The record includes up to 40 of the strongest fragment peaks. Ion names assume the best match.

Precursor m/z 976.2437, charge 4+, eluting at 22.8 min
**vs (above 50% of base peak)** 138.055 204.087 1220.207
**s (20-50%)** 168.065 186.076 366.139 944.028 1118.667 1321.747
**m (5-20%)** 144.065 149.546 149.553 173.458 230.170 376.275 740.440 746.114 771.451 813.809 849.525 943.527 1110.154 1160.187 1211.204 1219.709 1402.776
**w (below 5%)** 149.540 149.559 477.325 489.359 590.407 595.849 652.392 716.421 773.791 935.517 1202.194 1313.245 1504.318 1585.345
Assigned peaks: 376.275: y1, 489.359: y2, 590.407: y3, 849.525: b3, 595.849: b6 2+, 652.392: b7 2+, 716.421: b8 2+, 138.055: ox HexNAc fragment, 144.065: ox HexNAc fragment, 168.065: ox HexNAc-2H2O, 186.076: ox HexNAc-H2O, 204.087: ox HexNAc, 366.139: ox HexHexNAc, 746.114: Y0 3+, 813.809: Y1 3+, 935.517: Y3 3+, 1118.667: Y0 2+, 1220.207: Y1 2+, 1321.747: Y2 2+, 1402.776: Y3 2+, 230.170: whole tag
Possible peptides:
#1 [TMT6plex]-K[TMT6plex]FDVNQLQN[Glycan:HexNAc5Hex4]TTIK[TMT6plex] via the M+2 peak (90%)
PTMs: a TMT 6/10/11-plex tag on the N-terminus, a TMT 6/10/11-plex tag on K1, an N-glycan of composition HexNAc5Hex4 on N9 and a TMT 6/10/11-plex tag on K13; Monoisotopic mass: 3898.9277 Da; Source protein: Angiotensin-converting enzyme (ACE, P12821); Precursor neutral mass: 3900.946 Da (M+2 peak); Residues whose order the peaks leave open: K1-D3, V4-Q6, N9-T10

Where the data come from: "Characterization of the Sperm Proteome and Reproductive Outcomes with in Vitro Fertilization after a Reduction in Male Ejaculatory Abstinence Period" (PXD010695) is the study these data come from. The analysed material came from Homo sapiens. The sample: material: sperm from semen; clinical group: normal. Protease used: trypsin. Instrument used: Orbitrap Fusion. Fragmentation used: HCD.